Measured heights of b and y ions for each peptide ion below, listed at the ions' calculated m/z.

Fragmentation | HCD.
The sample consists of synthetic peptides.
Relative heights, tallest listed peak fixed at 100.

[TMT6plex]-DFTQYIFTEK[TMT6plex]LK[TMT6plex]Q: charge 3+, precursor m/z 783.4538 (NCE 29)
345.197 → 84 (b1)
487.842 → 100 (y4^2+)
492.266 → 35 (b2)
504.334 → 53 (y2)
552.363 → 40 (y5^2+)
593.313 → 28 (b3)
602.887 → 58 (y6^2+)
617.418 → 44 (y3)
676.421 → 77 (y7^2+)
721.372 → 74 (b4)
732.963 → 51 (y8^2+)
814.495 → 40 (y9^2+)
866.472 → 63 (b10^2+)
878.524 → 19 (y10^2+)
884.435 → 67 (b5)
923.014 → 42 (b11^2+)
929.048 → 40 (y11^2+)
997.519 → 40 (b6)
1002.582 → 51 (y12^2+)
1103.719 → 19 (y5)
1144.588 → 19 (b7)
1204.767 → 23 (y6)
1351.835 → 26 (y7)

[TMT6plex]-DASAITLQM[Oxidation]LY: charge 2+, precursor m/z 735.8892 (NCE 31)
182.081 → 5 (y1)
295.165 → 11 (y2)
345.197 → 2 (b1)
416.234 → 2 (b2)
442.201 → 10 (y3)
503.266 → 8 (b3)
570.259 → 2 (y4)
574.303 → 40 (b4)
687.387 → 83 (b5)
788.435 → 100 (b6)
901.519 → 41 (b7)
1029.578 → 39 (b8)
1176.613 → 9 (b9)

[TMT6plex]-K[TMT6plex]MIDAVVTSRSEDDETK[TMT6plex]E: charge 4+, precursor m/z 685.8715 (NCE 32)
148.060 → 25 (y1)
294.218 → 25 (b1^2+)
359.738 → 25 (b2^2+)
416.280 → 15 (b3^2+)
473.793 → 100 (b4^2+)
505.318 → 20 (y2)
509.312 → 40 (b5^2+)
520.650 → 10 (b10^3+)
558.846 → 40 (b6^2+)
587.428 → 25 (b1)
606.366 → 25 (y3)
608.380 → 25 (b7^2+)
631.017 → 35 (b13^3+)
658.904 → 10 (b8^2+)
669.359 → 30 (b14^3+)
735.409 → 35 (y4)
812.897 → 5 (y12^2+)
850.436 → 30 (y5)
897.950 → 20 (y14^2+)
955.463 → 10 (y15^2+)
965.462 → 10 (y6)
1003.535 → 5 (b14^2+)

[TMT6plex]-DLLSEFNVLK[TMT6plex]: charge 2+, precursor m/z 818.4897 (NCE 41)
345.197 → 100 (b1)
376.276 → 91 (y1)
458.281 → 67 (b2)
489.360 → 49 (y2)
571.365 → 47 (b3)
588.428 → 8 (y3)
658.397 → 13 (b4)
702.471 → 8 (y4)
787.440 → 41 (b5)
849.540 → 12 (y5)
934.508 → 11 (b6)
1048.551 → 49 (b7)
1065.614 → 25 (y7)
1147.620 → 13 (b8)
1260.704 → 8 (b9)

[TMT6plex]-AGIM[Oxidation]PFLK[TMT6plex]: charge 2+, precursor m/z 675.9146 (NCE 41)
301.207 → 45 (b1)
358.229 → 79 (b2)
367.244 → 2 (y4^2+)
376.276 → 93 (y1)
471.313 → 83 (b3)
489.360 → 45 (y2)
618.348 → 12 (b4)
636.428 → 17 (y3)
733.481 → 100 (y4)
862.469 → 5 (b6)
975.553 → 4 (b7)